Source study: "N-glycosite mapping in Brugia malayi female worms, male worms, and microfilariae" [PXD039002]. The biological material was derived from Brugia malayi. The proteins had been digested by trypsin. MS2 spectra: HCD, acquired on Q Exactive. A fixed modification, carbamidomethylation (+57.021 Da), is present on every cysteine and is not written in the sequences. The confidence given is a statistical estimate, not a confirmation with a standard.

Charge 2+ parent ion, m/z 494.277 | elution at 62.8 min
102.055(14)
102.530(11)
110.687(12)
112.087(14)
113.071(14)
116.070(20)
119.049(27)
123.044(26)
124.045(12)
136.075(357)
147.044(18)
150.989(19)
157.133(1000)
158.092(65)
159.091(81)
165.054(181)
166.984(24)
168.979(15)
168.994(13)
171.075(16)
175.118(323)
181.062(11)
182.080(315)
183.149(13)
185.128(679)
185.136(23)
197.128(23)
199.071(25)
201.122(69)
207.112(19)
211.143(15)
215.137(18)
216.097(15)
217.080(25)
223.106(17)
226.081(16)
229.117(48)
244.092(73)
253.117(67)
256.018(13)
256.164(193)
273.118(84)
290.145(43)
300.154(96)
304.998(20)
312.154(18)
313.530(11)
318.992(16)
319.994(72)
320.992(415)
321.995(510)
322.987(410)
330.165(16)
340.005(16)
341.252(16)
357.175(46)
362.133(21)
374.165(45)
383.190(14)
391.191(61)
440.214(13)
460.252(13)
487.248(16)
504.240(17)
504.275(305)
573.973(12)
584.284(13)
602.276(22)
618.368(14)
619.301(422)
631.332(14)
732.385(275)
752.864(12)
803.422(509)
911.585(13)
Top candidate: ALAIDLTDR (0.99)
Chemical formula: C42H74N12O15 | From protein: BMA-NID-1, isoform d (bma-nid-1, A0A0J9XW05) | Residues: 1437-1445 | Species: Brugia malayi | Residues whose order the peaks leave open: A1-L2
Ions assigned:
* 112.087 = imm. R-NH3
* 157.133 = a2
* 158.092 = y1-NH3
* 175.118 = y1
* 185.128 = b2
* 197.128 = LT-H2O internal
* 199.071 = TD-H2O internal
* 201.122 = ID-CO internal
* 215.137 = LT internal
* 217.080 = TD internal
* 229.117 = ID internal
* 256.164 = b3
* 273.118 = y2-NH3
* 290.145 = y2
* 300.154 = AID internal
* 312.154 = DLT-H2O internal
* 330.165 = DLT internal
* 374.165 = y3-NH3
* 391.191 = y3
* 487.248 = y4-NH3
* 504.275 = y4
* 602.276 = y5-NH3
* 619.301 = y5
* 732.385 = y6
* 803.422 = y7